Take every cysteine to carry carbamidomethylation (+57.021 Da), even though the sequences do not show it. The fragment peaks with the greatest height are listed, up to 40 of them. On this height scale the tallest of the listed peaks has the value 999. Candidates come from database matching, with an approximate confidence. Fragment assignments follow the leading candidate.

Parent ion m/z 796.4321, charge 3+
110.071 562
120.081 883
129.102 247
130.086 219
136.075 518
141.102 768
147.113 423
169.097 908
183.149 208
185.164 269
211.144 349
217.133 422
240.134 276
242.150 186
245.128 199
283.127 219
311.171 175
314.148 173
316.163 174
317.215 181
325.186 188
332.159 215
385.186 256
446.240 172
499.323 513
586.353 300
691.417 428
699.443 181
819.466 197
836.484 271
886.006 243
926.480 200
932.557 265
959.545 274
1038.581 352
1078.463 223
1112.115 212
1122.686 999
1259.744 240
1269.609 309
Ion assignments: 147.113 [y(1)], 317.215 [y(3)], 691.417 [y(7)], 819.466 [y(8)], 932.557 [y(9)], 129.102 [y(1)-H2O], 130.086 [y(1)-NH3], 185.164 [a(2)], 242.150 [internal AVA], 446.240 [internal LQGF], 110.071 [imm H], 120.081 [imm F]
Putative peptide: IVGLHGIGFGM(+15.99)DEILQGFAVAVK - 60%
Neutral mass: 2386.274 Da

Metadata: The sample was digested using trypsin. Recorded with HCD fragmentation (instrument: Q Exactive).